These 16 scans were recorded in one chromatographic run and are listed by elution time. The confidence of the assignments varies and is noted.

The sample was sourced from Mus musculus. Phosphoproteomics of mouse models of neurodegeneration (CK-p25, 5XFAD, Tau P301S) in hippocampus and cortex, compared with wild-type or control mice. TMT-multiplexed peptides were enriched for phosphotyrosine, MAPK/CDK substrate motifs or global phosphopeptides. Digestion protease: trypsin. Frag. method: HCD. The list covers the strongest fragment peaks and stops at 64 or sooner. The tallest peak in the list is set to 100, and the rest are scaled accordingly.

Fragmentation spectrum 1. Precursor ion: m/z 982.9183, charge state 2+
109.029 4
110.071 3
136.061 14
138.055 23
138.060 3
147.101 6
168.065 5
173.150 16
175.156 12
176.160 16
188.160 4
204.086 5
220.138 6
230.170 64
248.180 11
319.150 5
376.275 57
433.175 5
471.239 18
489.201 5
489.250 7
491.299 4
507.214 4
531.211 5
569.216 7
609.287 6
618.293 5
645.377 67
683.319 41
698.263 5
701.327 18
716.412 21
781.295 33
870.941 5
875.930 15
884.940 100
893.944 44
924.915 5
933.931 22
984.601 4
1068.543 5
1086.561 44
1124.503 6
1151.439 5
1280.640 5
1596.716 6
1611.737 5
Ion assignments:
645.377 y4
230.170 cleaved tag
376.275 y1
1086.561 y9
781.295 b5-H3PO4
933.931 precursor-H3PO4++
716.412 y5
471.239 b3-H3PO4
569.216 b3
1068.543 y9-H2O
1151.439 b9-H3PO4
698.263 b4
491.299 y2
Proposed peptides:
- [+229.1629]-S[+79.9663]GDET[+79.9663]PGSEAPGDK[+229.1629] (prob. 95%)

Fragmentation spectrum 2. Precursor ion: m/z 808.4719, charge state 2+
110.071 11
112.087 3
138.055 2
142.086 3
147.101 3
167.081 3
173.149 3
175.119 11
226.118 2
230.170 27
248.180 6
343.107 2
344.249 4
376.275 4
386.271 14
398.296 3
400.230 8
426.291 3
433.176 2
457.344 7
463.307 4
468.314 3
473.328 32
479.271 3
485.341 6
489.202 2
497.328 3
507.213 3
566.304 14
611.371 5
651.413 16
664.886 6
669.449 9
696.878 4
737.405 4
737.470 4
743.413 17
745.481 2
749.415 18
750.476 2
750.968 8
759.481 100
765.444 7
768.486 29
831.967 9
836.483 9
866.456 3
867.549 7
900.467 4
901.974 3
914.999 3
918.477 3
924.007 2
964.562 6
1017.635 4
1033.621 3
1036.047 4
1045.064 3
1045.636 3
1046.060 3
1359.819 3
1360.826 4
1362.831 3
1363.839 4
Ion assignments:
759.481 precursor-H3PO4++
473.328 y2
230.170 cleaved tag
651.413 b4-H3PO4
386.271 b1
566.304 y8++
669.449 y4
867.549 y6
457.344 a2
485.341 b2
376.275 y1
1033.621 y8-H3PO4
112.087 imm. R-NH3
1045.636 b8-H3PO4
468.314 b2-NH3
Proposed peptides:
- [+229.1629]-RVPS[+79.9663]PTPVPK[+229.1629] (prob. 98%)

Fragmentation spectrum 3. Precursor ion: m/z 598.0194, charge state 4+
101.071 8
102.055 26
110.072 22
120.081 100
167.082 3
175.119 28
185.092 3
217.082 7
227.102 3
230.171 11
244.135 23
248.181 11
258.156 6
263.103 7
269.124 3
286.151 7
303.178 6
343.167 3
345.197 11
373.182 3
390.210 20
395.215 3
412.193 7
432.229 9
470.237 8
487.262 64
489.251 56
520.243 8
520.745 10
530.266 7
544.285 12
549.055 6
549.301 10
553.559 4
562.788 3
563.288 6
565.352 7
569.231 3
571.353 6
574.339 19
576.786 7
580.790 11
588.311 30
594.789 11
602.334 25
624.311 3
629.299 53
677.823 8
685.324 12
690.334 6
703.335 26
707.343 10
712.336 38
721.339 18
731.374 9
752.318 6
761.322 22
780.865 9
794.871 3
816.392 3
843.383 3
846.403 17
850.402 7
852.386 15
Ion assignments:
120.081 imm. F
487.262 y4
489.251 b3
629.299 b10-H3PO4++
588.311 y5
175.119 y1
102.055 imm. E
703.335 y6
602.334 b4
244.135 y4++
761.322 b12-H2O++
390.210 y3
574.339 a4
721.339 b12-H3PO4++
846.403 b6
852.386 b14-H3PO4++
685.324 y6-H2O
345.197 b1
230.171 cleaved tag
594.789 b9++
731.374 b5
432.229 b2
101.071 imm. Q
470.237 y4-NH3
677.823 b11-H3PO4++
263.103 FD internal
850.402 y7
530.266 b8++
217.082 DT internal
286.151 y2-NH3
303.178 y2
553.559 y14+++
794.871 b13-H3PO4++
373.182 y3-NH3
343.167 y6-H2O++
167.082 PS-H2O internal
185.092 PS internal
Proposed peptides:
- [+229.1629]-DSGLEDGRES[+79.9663]PSFDTPSQR (prob. 98%)

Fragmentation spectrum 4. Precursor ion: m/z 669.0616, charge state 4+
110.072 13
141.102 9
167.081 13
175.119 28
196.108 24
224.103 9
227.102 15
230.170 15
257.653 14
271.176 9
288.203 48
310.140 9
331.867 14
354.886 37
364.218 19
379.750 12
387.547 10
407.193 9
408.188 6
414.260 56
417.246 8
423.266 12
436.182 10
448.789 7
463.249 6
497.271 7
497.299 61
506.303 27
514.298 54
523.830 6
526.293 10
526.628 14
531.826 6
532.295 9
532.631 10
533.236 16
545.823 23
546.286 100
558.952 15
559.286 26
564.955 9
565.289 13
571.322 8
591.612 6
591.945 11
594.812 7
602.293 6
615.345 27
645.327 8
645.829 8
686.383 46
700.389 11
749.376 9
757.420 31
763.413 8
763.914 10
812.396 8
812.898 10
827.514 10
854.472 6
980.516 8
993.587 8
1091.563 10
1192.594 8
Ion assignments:
546.286 b6++
175.119 y1
230.170 cleaved tag
110.072 imm. H
1091.563 b6
1192.594 b7
Proposed peptides:
- [+229.1629]-YY[+79.9663]LRVSTVTTHS[+79.9663]SDSEVPSR (prob. 10%)
- [+229.1629]-YY[+79.9663]LRVSTVTTHSS[+79.9663]DSEVPSR (prob. 10%)
- [+229.1629]-YY[+79.9663]LRVSTVTT[+79.9663]HSSDSEVPSR (prob. 5%)
- [+229.1629]-YY[+79.9663]LRVSTVT[+79.9663]THSSDSEVPSR (prob. 5%)
Same sequence; the site is what is uncertain.

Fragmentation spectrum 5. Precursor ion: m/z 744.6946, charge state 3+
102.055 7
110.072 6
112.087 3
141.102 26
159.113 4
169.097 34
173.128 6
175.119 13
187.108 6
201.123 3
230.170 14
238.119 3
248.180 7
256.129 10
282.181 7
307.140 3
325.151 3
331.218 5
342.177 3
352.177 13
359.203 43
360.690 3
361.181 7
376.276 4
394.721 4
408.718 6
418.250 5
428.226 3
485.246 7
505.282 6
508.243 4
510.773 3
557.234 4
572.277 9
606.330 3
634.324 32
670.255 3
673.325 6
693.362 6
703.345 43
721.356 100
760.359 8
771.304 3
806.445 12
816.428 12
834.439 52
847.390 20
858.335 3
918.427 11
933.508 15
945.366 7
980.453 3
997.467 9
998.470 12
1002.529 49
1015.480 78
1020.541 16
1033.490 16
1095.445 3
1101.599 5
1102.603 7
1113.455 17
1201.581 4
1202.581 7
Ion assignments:
721.356 b5
1015.480 y11-H3PO4
834.439 b6
1002.529 b8-H2O
359.203 y3
703.345 b5-H2O
169.097 PA internal
634.324 b4
141.102 PA-CO internal
847.390 y9-H3PO4
1113.455 y11
1020.541 b8
933.508 b7
230.170 cleaved tag
175.119 y1
816.428 b6-H2O
806.445 a6
918.427 y10-H3PO4
256.129 PAS internal
572.277 y6-H3PO4
760.359 y8-H3PO4
102.055 imm. E
945.366 y9
485.246 y5-H3PO4
505.282 b3
693.362 a5
673.325 y7-H3PO4
173.128 SI-CO internal
187.108 VS internal
331.218 b1
1101.599 b9-H2O
418.250 b2
508.243 y11-H3PO4++
557.234 y11++
159.113 VS-CO internal
1201.581 y13-H3PO4
670.255 y6
201.123 SI internal
428.226 y4-H3PO4
1095.445 y11-H2O
771.304 y7
606.330 a4
112.087 imm. R-NH3
238.119 PAS-H2O internal
342.177 y3-NH3
858.335 y8
Proposed peptides:
- [+229.1629]-TSSESIVSVPASSTSGS[+79.9663]PSR (prob. 99%)

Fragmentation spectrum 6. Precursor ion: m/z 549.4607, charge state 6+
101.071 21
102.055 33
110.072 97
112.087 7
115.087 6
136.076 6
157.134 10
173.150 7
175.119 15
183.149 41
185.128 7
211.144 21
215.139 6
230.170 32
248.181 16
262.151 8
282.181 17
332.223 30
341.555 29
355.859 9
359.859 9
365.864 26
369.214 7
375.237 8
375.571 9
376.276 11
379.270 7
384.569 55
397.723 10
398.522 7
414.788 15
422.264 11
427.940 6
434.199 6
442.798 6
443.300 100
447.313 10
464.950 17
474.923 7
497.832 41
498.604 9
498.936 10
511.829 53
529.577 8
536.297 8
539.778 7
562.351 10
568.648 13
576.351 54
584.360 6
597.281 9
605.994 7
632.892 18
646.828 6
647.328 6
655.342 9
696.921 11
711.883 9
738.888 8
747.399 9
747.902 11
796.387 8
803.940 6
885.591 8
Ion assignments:
443.300 b5++
110.072 imm. H
384.569 b7+++
576.351 b7++
511.829 b6++
183.149 PL-CO internal
102.055 imm. E
230.170 cleaved tag
341.555 b6+++
211.144 PL internal
101.071 imm. Q
632.892 b8++
464.950 b9+++
282.181 PLA internal
175.119 y1
414.788 b4++
696.921 b9++
422.264 b8+++
157.134 LA-CO internal
597.281 y10-H3PO4++
262.151 y2
885.591 b5
796.387 y14-H3PO4++
185.128 LA internal
379.270 b3++
112.087 imm. R-NH3
Proposed peptides:
- [+229.1629]-K[+229.1629]VAAGHELQPLAIVDQRPSS[+79.9663]RAS[+79.9663]SR (prob. 25%)
- [+229.1629]-K[+229.1629]VAAGHELQPLAIVDQRPS[+79.9663]S[+79.9663]RASSR (prob. 25%)
- [+229.1629]-K[+229.1629]VAAGHELQPLAIVDQRPS[+79.9663]SRAS[+79.9663]SR (prob. 20%)
- [+229.1629]-K[+229.1629]VAAGHELQPLAIVDQRPSS[+79.9663]RASS[+79.9663]R (prob. 5%)
Same sequence; the site is what is uncertain.

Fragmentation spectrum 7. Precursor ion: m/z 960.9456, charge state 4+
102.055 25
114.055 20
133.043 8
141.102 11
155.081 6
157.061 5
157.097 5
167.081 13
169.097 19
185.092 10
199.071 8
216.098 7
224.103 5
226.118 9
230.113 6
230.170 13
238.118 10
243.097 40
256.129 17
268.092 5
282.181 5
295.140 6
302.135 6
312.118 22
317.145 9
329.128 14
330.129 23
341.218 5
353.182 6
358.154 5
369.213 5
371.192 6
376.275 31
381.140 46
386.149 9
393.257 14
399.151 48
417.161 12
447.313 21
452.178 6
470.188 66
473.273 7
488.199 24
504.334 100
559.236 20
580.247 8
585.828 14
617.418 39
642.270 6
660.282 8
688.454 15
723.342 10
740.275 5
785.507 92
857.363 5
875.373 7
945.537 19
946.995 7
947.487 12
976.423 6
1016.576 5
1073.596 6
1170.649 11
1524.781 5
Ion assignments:
504.334 y3
785.507 y6
470.188 b5-H2O
399.151 b4-H2O
243.097 b2
617.418 y4
376.275 y1
102.055 imm. E
488.199 b5
330.129 b3
312.118 b3-H2O
447.313 y2
114.055 b1
559.236 b6
169.097 PA internal
945.537 y7
256.129 PSA internal
688.454 y5
393.257 y6++
585.828 y10++
329.128 AC[+57.0215]P internal
230.170 cleaved tag
167.081 SP-H2O internal
417.161 b4
141.102 PA-CO internal
1170.649 y10
185.092 SP internal
238.118 PSA-H2O internal
317.145 TQS internal
386.149 PGAC[+57.0215] internal
226.118 PGA internal
133.043 imm. C(cam)
660.282 b7
473.273 y7++
216.098 QS internal
946.995 y20-H3PO4++
875.373 b9
1073.596 y9
230.113 TQ internal
371.192 SPSV internal
642.270 b7-H2O
302.135 a3
155.081 PG internal
1524.781 y16-H3PO4
857.363 b9-H2O
369.213 PSAL internal
282.181 PAL internal
157.097 SP-CO internal
1016.576 y8
Proposed peptides:
- [+42.0106]-AESSAATQSPSVSSSSSGAEPSALGGGGGS[+79.9663]PGAC[+57.0215]PALGAK[+229.1629] (prob. 50%)
- [+42.0106]-AESSAATQSPSVSSSSSGAEPS[+79.9663]ALGGGGGSPGAC[+57.0215]PALGAK[+229.1629] (prob. 10%)
- [+42.0106]-AESSAATQSPS[+79.9663]VSSSSSGAEPSALGGGGGSPGAC[+57.0215]PALGAK[+229.1629] (prob. 5%)
- [+42.0106]-AESSAATQS[+79.9663]PSVSSSSSGAEPSALGGGGGSPGAC[+57.0215]PALGAK[+229.1629] (prob. 5%)
Same sequence; the site is what is uncertain.

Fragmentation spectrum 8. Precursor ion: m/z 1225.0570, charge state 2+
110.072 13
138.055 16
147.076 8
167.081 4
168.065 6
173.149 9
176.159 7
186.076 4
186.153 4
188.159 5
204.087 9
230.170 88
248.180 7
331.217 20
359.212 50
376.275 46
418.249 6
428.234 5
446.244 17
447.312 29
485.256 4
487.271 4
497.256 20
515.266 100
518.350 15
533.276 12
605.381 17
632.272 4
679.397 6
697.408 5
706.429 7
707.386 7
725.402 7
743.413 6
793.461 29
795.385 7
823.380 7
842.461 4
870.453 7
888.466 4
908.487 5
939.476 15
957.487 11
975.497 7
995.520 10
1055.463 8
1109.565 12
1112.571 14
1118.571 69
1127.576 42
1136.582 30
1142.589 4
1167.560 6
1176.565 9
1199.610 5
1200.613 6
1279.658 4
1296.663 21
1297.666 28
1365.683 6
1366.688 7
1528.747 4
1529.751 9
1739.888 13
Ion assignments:
515.266 b3-H3PO4
230.170 cleaved tag
359.212 b1
376.275 y1
793.461 y6
447.312 y2
1297.666 y11 isotope
1296.663 y11
331.217 a1
446.244 b2
605.381 y4
518.350 y3
995.520 y8
1055.463 b7-H3PO4
706.429 y5
1366.688 y12-H3PO4 isotope
823.380 b5
725.402 b5-H3PO4
795.385 a5
418.249 a2
1200.613 y10 isotope
1365.683 y12-H3PO4
908.487 y7
1199.610 y10
428.234 b2-H2O
888.466 b6-H3PO4
1528.747 y13-H3PO4
1142.589 y9
Proposed peptides:
- [+229.1629]-ESS[+79.9663]PLYS[+79.9663]PGFSDSTSAAK[+229.1629] (prob. 98%)

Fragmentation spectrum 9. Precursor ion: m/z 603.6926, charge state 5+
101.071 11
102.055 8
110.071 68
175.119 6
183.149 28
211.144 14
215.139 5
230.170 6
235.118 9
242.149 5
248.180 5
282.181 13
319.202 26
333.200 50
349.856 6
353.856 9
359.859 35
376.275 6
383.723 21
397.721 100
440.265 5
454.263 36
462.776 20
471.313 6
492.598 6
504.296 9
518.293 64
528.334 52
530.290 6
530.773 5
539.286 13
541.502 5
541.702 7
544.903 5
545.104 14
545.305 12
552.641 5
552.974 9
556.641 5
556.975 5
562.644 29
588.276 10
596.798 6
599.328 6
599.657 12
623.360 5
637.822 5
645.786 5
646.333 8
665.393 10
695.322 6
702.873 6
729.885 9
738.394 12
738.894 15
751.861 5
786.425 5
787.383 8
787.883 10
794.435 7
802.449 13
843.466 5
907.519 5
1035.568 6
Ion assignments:
397.721 y5++
518.293 y7++
454.263 y6++
101.071 imm. Q
646.333 y9-NH3++
102.055 imm. E
794.435 y5
230.170 cleaved tag
376.275 y1
1035.568 y7
907.519 y6
Proposed peptides:
- [+229.1629]-IMTGS[+79.9663]FEFPEEEWSQISEMAK[+229.1629] (prob. 40%)
- [+229.1629]-IMT[+79.9663]GSFEFPEEEWSQISEMAK[+229.1629] (prob. 20%)
Same sequence; the site is what is uncertain.

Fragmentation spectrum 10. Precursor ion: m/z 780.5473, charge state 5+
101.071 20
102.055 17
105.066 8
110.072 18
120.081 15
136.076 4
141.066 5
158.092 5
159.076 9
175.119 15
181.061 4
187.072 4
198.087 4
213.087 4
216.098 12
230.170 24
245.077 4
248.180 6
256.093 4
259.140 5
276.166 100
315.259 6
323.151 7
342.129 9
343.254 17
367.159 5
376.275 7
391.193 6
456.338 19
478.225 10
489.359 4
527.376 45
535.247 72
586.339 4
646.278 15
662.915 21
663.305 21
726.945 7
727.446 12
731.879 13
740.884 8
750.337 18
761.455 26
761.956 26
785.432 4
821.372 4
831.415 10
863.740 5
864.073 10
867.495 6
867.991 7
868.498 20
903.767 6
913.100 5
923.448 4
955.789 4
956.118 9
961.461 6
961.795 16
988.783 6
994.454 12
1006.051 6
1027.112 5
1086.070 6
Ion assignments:
276.166 y2
535.247 y5
527.376 b3
761.956 b10-H3PO4++ isotope
761.455 b10-H3PO4++
230.170 cleaved tag
662.915 b8++
663.305 y6
868.498 b6
101.071 imm. Q
456.338 b2
750.337 y7
110.072 imm. H
102.055 imm. E
343.254 b1
175.119 y1
646.278 y6-NH3
120.081 imm. F
216.098 SQ internal
727.446 b9++ isotope
478.225 y4
342.129 PED internal
159.076 AS internal
867.991 b12-H3PO4++ isotope
726.945 b9++
323.151 y6-H2O++
315.259 a1
867.495 b12-H3PO4++
391.193 y3
158.092 y1-NH3
367.159 y7-NH3++
259.140 y2-NH3
141.066 AS-H2O internal
187.072 DA internal
198.087 SQ-H2O internal
821.372 y8
245.077 ED internal
213.087 PD internal
Proposed peptides:
- [+229.1629]-LLAPEDVK[+229.1629]QS[+79.9663]PDEFC[+57.0215]HS[+79.9663]DFEDASQGSDTR (prob. 99%)

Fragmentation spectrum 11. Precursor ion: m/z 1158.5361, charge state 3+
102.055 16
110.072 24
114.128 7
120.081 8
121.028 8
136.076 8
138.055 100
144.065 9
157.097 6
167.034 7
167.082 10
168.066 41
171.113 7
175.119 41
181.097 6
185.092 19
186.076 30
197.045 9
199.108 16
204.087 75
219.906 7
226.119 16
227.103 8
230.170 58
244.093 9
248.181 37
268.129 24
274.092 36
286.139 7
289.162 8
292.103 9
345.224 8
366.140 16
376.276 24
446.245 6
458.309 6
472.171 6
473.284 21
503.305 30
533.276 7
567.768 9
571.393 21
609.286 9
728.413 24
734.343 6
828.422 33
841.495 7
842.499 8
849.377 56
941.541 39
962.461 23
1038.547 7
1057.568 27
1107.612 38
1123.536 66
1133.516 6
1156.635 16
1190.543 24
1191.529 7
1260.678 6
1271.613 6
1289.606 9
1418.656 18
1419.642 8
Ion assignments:
230.170 cleaved tag
849.377 b6
175.119 y1
941.541 y9
1107.612 y11-H3PO4
268.129 GVE-H2O internal
1190.543 b10
962.461 b7
571.393 y5
1418.656 b12
102.055 imm. E
1289.606 b11
345.224 y3
533.276 b3
286.139 GVE internal
1133.516 b9
446.245 b2
734.343 b5
1271.613 b11-H2O
458.309 y4
Proposed peptides:
- [+229.1629]-DTSSNDINGGVEPTPSTVST[+79.9663]PS[+79.9663]PSADLLGLR (prob. 45%)
- [+229.1629]-DTSSNDINGGVEPT[+79.9663]PSTVSTPS[+79.9663]PSADLLGLR (prob. 20%)
- [+229.1629]-DTSSNDINGGVEPTPSTVS[+79.9663]TPS[+79.9663]PSADLLGLR (prob. 15%)
- [+229.1629]-DTSSNDINGGVEPTPS[+79.9663]TVSTPS[+79.9663]PSADLLGLR (prob. 5%)
Same sequence; the site is what is uncertain.

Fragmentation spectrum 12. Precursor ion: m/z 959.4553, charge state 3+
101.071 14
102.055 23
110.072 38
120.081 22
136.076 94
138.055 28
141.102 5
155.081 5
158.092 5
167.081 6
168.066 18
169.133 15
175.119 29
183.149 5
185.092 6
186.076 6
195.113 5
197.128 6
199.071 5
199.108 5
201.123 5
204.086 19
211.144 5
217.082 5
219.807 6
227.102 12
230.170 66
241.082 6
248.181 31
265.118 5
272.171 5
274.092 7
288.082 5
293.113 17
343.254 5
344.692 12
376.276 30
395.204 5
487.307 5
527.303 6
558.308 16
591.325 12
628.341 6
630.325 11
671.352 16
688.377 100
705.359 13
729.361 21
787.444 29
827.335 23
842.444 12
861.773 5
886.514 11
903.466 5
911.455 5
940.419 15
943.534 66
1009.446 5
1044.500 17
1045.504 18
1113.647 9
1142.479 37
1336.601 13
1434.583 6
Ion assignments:
688.377 y6
136.076 imm. Y
943.534 y9
230.170 cleaved tag
1142.479 b8
175.119 y1
787.444 y7
102.055 imm. E
827.335 b5
729.361 b5-H3PO4
1045.504 b8-H3PO4 isotope
293.113 YE internal
1044.500 b8-H3PO4
671.352 y6-NH3
940.419 b6
169.133 VP-CO internal
1336.601 b10-H3PO4
344.692 y6++
591.325 y5
842.444 b6-H3PO4
886.514 y8
1113.647 y11
527.303 b3-H3PO4
1434.583 b10
197.128 VP internal
288.082 DDG internal
265.118 YE-CO internal
343.254 b1
395.204 y3
201.123 IS internal
1009.446 b7-H2O
195.113 PP internal
158.092 y1-NH3
Proposed peptides:
- [+229.1629]-IS[+79.9663]DSDISDYEVDDGIGVVPPVGYR (prob. 75%)
- [+229.1629]-ISDS[+79.9663]DISDYEVDDGIGVVPPVGYR (prob. 20%)
Same sequence; the site is what is uncertain.

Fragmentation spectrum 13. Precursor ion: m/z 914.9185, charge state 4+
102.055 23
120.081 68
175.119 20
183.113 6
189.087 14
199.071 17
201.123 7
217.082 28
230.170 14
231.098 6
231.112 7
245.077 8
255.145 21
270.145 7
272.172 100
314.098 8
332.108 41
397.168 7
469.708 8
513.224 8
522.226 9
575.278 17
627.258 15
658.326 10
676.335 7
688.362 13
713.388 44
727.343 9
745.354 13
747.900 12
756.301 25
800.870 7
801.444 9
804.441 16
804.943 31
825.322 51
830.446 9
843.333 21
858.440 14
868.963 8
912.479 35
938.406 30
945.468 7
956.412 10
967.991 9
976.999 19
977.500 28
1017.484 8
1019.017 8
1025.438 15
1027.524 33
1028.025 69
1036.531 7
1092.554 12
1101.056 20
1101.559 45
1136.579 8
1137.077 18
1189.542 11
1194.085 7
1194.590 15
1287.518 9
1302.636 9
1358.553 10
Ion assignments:
272.172 y2
1028.025 y18-H3PO4++ isotope
120.081 imm. F
825.322 b5-H2O
1101.559 y19-H3PO4++ isotope
713.388 y12++
332.108 SED internal
912.479 y8-H2O
1027.524 y18-H3PO4++
804.943 y14-H3PO4++ isotope
938.406 b6-H2O
977.500 y17-H3PO4++ isotope
217.082 ES internal
756.301 b4
102.055 imm. E
255.145 y2-NH3
843.333 b5
1101.056 y19-H3PO4++
175.119 y1
976.999 y17-H3PO4++
1137.077 y20-H3PO4++ isotope
199.071 ES-H2O internal
575.278 y5
804.441 y14-H3PO4++
1025.438 b7-H2O
1194.590 y21-H3PO4++ isotope
627.258 b3
858.440 b6-H3PO4
230.170 cleaved tag
189.087 ES-CO internal
688.362 y6
745.354 b5-H3PO4
747.900 y13-H3PO4++
1189.542 b9-H3PO4
956.412 b6
658.326 b4-H3PO4
1358.553 b10
801.444 y7
1287.518 b9
868.963 y15-H3PO4++
245.077 ED internal
314.098 SED-H2O internal
1017.484 y17-NH3++
1136.579 y20-H3PO4++
201.123 SL internal
397.168 b1
1194.085 y21-H3PO4++
945.468 b7-H3PO4
231.098 TE internal
183.113 SL-H2O internal
Proposed peptides:
- [+229.1629]-S[+79.9663]TEESLSEDAFTESELS[+79.9663]PIREELLSSEPR (prob. 95%)

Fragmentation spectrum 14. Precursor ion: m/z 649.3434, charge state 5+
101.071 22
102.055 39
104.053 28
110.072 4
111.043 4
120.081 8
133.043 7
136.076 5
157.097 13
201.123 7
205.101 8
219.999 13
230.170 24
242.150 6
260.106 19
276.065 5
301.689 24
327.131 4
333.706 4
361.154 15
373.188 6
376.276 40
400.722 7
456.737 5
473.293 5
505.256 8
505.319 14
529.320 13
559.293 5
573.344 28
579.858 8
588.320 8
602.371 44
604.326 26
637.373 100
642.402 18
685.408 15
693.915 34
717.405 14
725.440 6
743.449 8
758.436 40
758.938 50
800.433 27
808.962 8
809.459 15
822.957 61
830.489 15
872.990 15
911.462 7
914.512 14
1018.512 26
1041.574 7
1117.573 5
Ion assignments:
637.373 b7++
822.957 b10++
758.938 b9++ isotope
602.371 y3
376.276 y1
758.436 b9++
102.055 imm. E
693.915 b8++
104.053 imm. M
573.344 b3
800.433 y5-H3PO4
230.170 cleaved tag
301.689 y3++
101.071 imm. Q
260.106 MQ internal
685.408 y4-H3PO4
361.154 TMQ internal
505.319 y2
579.858 b6++
588.320 DK[+229.1629]D internal
1041.574 y7-H3PO4
201.123 VT internal
400.722 y5-H3PO4++
242.150 QL internal
373.188 MQL internal
473.293 DK[+229.1629] internal
Proposed peptides:
- [+229.1629]-ITELDK[+229.1629]DLEEVTMQLQDT[+79.9663]PEK[+229.1629] (prob. 99%)

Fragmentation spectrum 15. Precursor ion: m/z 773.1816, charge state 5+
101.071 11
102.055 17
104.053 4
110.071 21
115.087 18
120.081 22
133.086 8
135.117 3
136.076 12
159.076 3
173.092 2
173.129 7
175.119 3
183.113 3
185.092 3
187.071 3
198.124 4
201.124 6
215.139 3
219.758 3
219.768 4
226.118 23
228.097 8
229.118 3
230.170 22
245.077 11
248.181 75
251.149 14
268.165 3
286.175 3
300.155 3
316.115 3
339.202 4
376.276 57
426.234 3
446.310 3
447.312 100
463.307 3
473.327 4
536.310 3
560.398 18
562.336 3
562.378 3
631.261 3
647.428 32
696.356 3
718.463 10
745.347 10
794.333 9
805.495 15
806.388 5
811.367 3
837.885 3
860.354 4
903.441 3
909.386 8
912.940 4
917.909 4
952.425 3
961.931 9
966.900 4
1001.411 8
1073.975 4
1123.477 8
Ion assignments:
447.312 y2
376.276 y1
647.428 y4
226.118 PQ internal
230.170 cleaved tag
110.071 imm. H
560.398 y3
102.055 imm. E
805.495 y6
101.071 imm. Q
245.077 DE internal
718.463 y5
745.347 b12-H3PO4++
794.333 b12++
909.386 b14++
1001.411 b16-H2O++
173.129 LS-CO internal
201.124 LS internal
966.900 b15++
104.053 imm. M
339.202 PQL internal
1073.975 b18-H3PO4++
198.124 PQ-CO internal
917.909 b15-H3PO4++
316.115 ADE internal
187.071 AD internal
286.175 LAT internal
268.165 LAT-H2O internal
185.092 SP internal
159.076 TG internal
426.234 SPQL internal
229.118 ID internal
183.113 LS-H2O internal
215.139 TL internal
300.155 LAD internal
173.092 AT internal
Proposed peptides:
- [+229.1629]-HLSNVSS[+79.9663]TGS[+79.9663]IDMVDSPQLATLADEVSASLAK[+229.1629] (prob. 15%)
- [+229.1629]-HLSNVS[+79.9663]STGS[+79.9663]IDMVDSPQLATLADEVSASLAK[+229.1629] (prob. 15%)
- [+229.1629]-HLSNVS[+79.9663]S[+79.9663]TGSIDMVDSPQLATLADEVSASLAK[+229.1629] (prob. 10%)
- [+229.1629]-HLS[+79.9663]NVSSTGS[+79.9663]IDMVDSPQLATLADEVSASLAK[+229.1629] (prob. 10%)
Same sequence; the site is what is uncertain.

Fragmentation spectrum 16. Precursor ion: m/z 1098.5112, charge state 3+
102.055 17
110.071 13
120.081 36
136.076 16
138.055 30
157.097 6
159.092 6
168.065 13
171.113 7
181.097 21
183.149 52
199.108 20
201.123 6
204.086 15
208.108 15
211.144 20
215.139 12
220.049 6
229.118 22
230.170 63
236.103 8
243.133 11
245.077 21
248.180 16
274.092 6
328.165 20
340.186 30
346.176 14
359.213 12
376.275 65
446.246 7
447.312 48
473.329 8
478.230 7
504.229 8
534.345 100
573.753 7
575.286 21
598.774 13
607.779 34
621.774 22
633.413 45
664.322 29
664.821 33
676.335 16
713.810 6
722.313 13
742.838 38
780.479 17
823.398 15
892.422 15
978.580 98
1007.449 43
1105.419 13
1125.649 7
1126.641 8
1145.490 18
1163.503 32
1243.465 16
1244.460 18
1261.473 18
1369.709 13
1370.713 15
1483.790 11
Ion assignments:
534.345 y3
978.580 y7
376.275 y1
230.170 cleaved tag
183.149 PI-CO internal
447.312 y2
633.413 y4
1007.449 b7-H3PO4
120.081 imm. F
340.186 PIE internal
229.118 ID internal
575.286 b3
245.077 DE internal
181.097 PT-H2O internal
211.144 PI internal
199.108 PT internal
328.165 FPT-H2O internal
1261.473 b9-H3PO4
780.479 y5
102.055 imm. E
676.335 b4
892.422 b6-H3PO4
823.398 b5
1370.713 y10 isotope
346.176 FPT internal
1369.709 y10
1105.419 b7
215.139 IE-CO internal
359.213 b1
243.133 IE internal
171.113 PT-CO internal
446.246 b2
1125.649 y8
201.123 ID-CO internal
Proposed peptides:
- [+229.1629]-ESETFS[+79.9663]DSS[+79.9663]PIEIIDEFPTFVSAK[+229.1629] (prob. 85%)
- [+229.1629]-ESETFS[+79.9663]DS[+79.9663]SPIEIIDEFPTFVSAK[+229.1629] (prob. 10%)
Same sequence; the site is what is uncertain.